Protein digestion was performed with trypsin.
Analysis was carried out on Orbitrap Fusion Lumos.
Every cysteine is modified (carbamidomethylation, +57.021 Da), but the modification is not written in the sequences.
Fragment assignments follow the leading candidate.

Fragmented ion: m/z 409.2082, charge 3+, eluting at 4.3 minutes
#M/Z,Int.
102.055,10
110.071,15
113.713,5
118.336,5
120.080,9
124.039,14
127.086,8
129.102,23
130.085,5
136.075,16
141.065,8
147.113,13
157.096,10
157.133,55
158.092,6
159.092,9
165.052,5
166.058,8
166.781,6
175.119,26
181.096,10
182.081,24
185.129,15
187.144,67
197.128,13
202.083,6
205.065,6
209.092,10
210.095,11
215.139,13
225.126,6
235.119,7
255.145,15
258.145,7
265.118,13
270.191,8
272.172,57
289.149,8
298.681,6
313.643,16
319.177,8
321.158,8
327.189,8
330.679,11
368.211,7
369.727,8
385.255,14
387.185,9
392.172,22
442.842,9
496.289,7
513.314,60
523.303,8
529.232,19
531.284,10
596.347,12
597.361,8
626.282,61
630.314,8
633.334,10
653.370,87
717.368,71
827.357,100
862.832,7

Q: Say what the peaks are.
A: 110.07 is imm. H; 157.13 is a2; 158.09 is y1-17; 175.12 is y1; 185.13 is b2; 265.12 is y4^2; 313.64 is y5^2; 392.17 is y3; 529.23 is y4; 626.28 is y5; 827.36 is y7

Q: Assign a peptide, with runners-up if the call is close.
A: ALTISNPHGCR (99%)

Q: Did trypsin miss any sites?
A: Zero.